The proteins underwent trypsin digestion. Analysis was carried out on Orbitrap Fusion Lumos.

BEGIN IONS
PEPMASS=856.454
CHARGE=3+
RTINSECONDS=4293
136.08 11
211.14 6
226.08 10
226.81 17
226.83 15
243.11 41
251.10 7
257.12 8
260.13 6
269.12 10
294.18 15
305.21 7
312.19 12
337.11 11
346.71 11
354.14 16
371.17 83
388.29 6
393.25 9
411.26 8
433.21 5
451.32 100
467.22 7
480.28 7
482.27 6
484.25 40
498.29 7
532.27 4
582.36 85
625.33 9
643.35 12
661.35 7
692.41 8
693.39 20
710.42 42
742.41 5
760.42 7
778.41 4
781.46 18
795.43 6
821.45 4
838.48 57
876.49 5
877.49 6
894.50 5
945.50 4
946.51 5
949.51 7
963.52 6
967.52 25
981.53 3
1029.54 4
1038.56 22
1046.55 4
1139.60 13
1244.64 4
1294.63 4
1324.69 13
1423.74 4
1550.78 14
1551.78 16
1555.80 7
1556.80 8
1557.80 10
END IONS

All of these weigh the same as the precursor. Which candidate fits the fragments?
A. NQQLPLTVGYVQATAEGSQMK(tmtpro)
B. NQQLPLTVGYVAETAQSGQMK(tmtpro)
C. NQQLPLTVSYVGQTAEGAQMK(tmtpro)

C - NQQLPLTVSYVGQTAEGAQMK(tmtpro).

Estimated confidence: almost certain
Labelled peaks:
- y1, 451.32
- y2, 582.36
- y3, 710.42
- y4, 781.46
- y5, 838.48
- y6, 967.52
- y7, 1038.56
- y8, 1139.60
- y10, 1324.69
- y11, 1423.74
- b2, 243.11
- b3, 371.17
- b4, 484.25
- b7, 795.43
- b8, 894.50
- b9, 981.53
- y3-H2O, 692.41
- y3-NH3, 693.39
- y5-NH3, 821.45
- y6-H2O, 949.51
- y9-H2O(2+), 625.33
- b2-NH3, 226.08
- b3-NH3, 354.14
- b4-NH3, 467.22
- b7-NH3, 778.41
- b8-H2O, 876.49
- b9-H2O, 963.52
- LP internal, 211.14
- SY internal, 251.10
- QQ internal, 257.12
- PLT-H2O internal, 294.18
- PLT internal, 312.19
- PLTV internal, 411.26
- PLTVS internal, 498.29
- PLTVSY internal, 661.35
- imm(Y), 136.08
- tag ion, 305.21